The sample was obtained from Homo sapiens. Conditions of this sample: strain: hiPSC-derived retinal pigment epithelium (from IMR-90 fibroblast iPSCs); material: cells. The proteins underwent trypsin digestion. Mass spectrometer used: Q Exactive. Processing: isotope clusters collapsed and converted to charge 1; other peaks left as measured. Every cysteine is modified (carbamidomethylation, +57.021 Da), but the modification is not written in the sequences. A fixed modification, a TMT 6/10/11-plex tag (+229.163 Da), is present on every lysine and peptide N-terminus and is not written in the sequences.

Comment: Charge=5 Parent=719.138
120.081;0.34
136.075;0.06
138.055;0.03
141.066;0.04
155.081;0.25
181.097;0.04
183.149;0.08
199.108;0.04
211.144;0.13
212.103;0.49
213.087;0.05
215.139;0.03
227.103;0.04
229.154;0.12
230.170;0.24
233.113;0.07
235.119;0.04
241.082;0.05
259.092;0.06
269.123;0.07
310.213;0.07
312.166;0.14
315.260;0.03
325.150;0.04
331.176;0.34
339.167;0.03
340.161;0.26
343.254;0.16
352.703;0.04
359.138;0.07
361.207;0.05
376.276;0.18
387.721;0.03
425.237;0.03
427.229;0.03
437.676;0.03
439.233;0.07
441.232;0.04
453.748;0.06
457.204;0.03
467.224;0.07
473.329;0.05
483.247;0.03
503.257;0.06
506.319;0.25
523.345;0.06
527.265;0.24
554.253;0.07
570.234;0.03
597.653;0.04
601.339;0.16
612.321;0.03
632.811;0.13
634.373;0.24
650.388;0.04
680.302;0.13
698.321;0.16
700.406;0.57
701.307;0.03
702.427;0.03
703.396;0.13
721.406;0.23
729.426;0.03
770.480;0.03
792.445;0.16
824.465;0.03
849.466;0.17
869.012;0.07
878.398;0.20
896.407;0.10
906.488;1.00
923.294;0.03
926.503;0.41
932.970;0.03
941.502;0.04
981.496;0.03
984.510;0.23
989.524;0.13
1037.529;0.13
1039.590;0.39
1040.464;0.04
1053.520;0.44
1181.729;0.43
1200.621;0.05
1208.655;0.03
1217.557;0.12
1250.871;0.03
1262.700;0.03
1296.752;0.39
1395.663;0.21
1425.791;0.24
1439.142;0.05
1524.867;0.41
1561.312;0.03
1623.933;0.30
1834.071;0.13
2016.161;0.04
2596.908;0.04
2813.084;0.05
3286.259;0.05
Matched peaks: {"y2 +VD": 233.113, "b1 +L": 343.254, "b2 +Y": 506.319, "b3 +Q": 634.373, "b4 +S": 721.406, "b5 +A": 792.445, "b6 +G": 849.466, "b7 +G": 906.488, "b8 +M[Oxidation]": 1053.520, "b12": 1395.663, "b4-H2O": 703.396, "b8-CH4SO": 989.524, "b11-CH4SO": 1200.621, "a1": 315.260, "int(PGG)": 212.103, "int(PGGG)": 269.123, "int(PPSG)": 339.167, "int(PGGGA)": 340.161, "int(GGM[Oxidation]P)": 359.138, "int(PTIE)": 441.232, "int(PSGGAS)": 457.204, "int(PPSGGA)": 467.224, "imm(F)": 120.081, "imm(Y)": 136.075, "intact tag": 230.170}
Candidate peptides:
#1 LYQSAGGM[Oxidation]PGGMPGGFPGGGAPPSGGASSGPTIEEVD - strong
Modified residues: oxidation on M8 | Elemental formula: C151[13C]4H236N39[15N]O54S2 | Cleavages seen: 10 of 36 | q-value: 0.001 | Protein: Heat shock cognate 71 kDa protein (HSPA8, P11142) | Species: Homo sapiens | Neutral mass: 3590.654 Da | Stretches of unproven order: P9-M12, P13-E35, V36-D37